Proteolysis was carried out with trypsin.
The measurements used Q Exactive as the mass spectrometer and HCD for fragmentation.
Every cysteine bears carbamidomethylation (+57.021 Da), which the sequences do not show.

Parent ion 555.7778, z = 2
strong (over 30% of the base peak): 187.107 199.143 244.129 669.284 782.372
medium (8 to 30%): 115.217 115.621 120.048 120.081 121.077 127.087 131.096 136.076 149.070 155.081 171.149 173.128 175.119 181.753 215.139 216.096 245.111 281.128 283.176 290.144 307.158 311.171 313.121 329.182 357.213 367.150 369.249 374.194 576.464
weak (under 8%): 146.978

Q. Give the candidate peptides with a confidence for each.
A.
1. GGTLISYEDR (firm, 98%)

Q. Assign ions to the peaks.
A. y5 669.28, y6 782.37, b3 216.10, y1 175.12, immonium Y 136.08, b4-H2O 311.17, y2 290.14, b4 329.18

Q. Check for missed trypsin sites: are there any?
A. Count: 0.